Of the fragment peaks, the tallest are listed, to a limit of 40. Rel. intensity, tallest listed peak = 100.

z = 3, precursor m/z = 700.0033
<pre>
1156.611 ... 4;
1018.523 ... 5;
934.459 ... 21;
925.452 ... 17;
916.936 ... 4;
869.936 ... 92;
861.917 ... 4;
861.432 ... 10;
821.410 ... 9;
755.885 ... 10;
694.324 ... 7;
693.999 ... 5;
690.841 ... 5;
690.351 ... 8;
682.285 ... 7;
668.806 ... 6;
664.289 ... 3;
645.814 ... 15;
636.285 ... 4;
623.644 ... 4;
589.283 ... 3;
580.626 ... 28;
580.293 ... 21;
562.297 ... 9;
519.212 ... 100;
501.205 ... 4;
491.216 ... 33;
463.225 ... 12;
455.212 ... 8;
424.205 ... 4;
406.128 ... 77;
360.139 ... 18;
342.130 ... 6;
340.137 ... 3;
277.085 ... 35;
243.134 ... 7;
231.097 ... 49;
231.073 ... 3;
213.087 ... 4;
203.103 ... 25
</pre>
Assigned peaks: 463.225 -> y4; 562.297 -> y5; 690.351 -> y6; 1018.523 -> y9; 755.885 -> y13++; 821.410 -> y14++; 869.936 -> y15++; 580.293 -> y15+++; 934.459 -> y16++; 231.097 -> b2; 360.139 -> b3; 861.917 -> b15++; 690.841 -> y12-NH3++; 861.432 -> y15-NH3++; 925.452 -> y16-H2O++; 213.087 -> b2-H2O; 342.130 -> b3-H2O; 203.103 -> a2; 693.999 -> prec-H2O+++; 694.324 -> prec-NH3+++; 580.626 -> y15+++ isotope
Match: TEEPMLNQHSQLQVSSNR
ID confidence: 99%
Next best: none close
Modified residues: none
Chemical formula: C85H140N28O32S
Theoretical neutral mass: 2096.9909 Da
Explained intensity: 53%
Backbone bonds with an ion: 9 of 17
Precursor neutral mass: 2096.988 Da
Residues whose order the peaks leave open: T1-E2, L6-H9, S10-L12, S16-R18

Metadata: The sample: run type: standard. Tandem mass spectra were obtained by HCD. Sample: chemically synthesised peptides.